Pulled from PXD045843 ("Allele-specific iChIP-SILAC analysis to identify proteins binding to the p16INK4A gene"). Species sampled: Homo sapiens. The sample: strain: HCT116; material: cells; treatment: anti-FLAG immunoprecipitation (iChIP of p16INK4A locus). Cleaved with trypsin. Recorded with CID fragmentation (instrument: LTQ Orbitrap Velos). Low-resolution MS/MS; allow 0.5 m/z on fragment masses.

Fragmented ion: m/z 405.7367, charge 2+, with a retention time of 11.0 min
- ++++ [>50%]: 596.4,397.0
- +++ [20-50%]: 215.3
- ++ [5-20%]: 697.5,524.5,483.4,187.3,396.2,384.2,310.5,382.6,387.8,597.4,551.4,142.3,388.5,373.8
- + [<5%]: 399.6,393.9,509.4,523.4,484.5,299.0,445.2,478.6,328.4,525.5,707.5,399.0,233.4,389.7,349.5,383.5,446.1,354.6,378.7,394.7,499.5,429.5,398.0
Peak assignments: 483.4 -> y4, 596.4 -> y5 +I, 697.5 -> y6 +T, 215.3 -> b2 +IT, 328.4 -> b3 +I, 187.3 -> a2, 397.0 -> precursor-18^2+, 484.5 -> y4 iso1, 597.4 -> y5 iso1
Best candidate: ITITNDK[+6.0201]
Probability correct: 90%
Could also be: none
Elemental formula: C28[13C]6H61N9O13; Error: -0.2 ppm; Intensity explained: 67%; Backbone bonds with an ion: 3 of 6; Measured neutral mass: 809.459 Da